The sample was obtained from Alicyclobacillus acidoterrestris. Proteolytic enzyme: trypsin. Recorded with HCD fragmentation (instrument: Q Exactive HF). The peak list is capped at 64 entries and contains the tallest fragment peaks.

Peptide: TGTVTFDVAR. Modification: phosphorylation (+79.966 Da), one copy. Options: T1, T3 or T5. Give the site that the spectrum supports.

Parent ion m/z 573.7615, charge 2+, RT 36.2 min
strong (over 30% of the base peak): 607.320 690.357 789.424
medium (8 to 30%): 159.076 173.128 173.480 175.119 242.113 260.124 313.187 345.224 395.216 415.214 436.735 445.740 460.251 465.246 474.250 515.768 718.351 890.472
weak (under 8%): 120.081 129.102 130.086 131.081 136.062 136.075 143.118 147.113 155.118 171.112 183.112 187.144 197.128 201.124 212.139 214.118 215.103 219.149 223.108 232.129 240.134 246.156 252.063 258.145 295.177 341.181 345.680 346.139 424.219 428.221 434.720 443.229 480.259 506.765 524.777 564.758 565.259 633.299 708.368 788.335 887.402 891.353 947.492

The modification must be on T5, not on T3, to fit b3 at 260.124, y6 at 788.335 and y7 at 887.402. Looking at b2 at 159.076, b3 at 260.124 and y6 at 788.335, the match is with T5, not with T1. The modification is on T5: TGTVT[Phospho]FDVAR.

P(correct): 0.99
Ions assigned: 120.08 Imm-F, 131.08 a2, 143.12 int. VA-CO, 159.08 b2, 171.11 int. VA, 173.13 int. TV-CO, 175.12 y1, 183.11 int. TV-H2O, 201.12 int. TV, 215.10 int. DV, 232.13 a3, 240.13 int. GTV-H2O, 242.11 b3-H2O, 246.16 y2, 258.15 int. GTV, 260.12 b3, 341.18 b4-H2O, 345.22 y3, 345.68 y6-H3PO4²⁺, 395.22 y7-H3PO4²⁺, 443.23 y4-NH3, 445.74 y8-H3PO4²⁺, 460.25 y4, 474.25 y9-H3PO4²⁺, 524.78 parent-H3PO4²⁺, 564.76 parent-H2O²⁺, 565.26 parent-H2O²⁺+i, 607.32 y5, 690.36 y6-H3PO4, 788.34 y6, 789.42 y7-H3PO4, 887.40 y7, 890.47 y8-H3PO4, 947.49 y9-H3PO4